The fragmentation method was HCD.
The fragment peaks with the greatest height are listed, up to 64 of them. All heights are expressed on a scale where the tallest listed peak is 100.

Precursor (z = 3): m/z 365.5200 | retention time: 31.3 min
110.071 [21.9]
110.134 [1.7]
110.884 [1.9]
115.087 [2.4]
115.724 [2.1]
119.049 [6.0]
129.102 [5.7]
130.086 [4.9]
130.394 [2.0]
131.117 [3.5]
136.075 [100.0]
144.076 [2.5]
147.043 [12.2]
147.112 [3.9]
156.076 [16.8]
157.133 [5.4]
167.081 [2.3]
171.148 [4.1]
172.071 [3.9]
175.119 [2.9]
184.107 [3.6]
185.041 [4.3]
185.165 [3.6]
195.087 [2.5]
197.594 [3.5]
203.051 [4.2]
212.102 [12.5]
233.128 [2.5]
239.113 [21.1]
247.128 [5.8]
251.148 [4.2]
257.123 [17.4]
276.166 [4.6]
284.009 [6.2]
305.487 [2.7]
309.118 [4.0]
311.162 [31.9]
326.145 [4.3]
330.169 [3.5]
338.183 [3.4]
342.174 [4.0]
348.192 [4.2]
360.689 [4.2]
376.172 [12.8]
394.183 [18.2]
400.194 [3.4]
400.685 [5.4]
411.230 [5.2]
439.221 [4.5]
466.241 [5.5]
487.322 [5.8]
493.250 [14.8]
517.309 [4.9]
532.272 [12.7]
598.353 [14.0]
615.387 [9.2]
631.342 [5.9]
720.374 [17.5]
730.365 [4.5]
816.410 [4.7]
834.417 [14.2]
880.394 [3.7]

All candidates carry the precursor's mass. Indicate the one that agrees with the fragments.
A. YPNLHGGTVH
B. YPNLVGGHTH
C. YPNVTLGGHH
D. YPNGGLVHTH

It is D, YPNGGLVHTH. Series b and y, matched ions: 5 for A, 8 for B, 6 for C and 10 for D.

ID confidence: 0.90
Matched peaks:
mz,ion
110.07,immonium H
136.08,immonium Y
144.08,internal-NG-28
156.08,y1
172.07,internal-NG
184.11,internal-PN-28
197.59,y3^2
212.10,internal-PN
233.13,a2
239.11,y2-18
247.13,y4^2
257.12,y2
311.16,y9^3
326.15,internal-PNGG
338.18,internal-VHT
342.17,internal-NGGL
360.69,y7^2
376.17,y3-18
394.18,y3
466.24,y9^2
493.25,y4
720.37,y7
816.41,y8-18
834.42,y8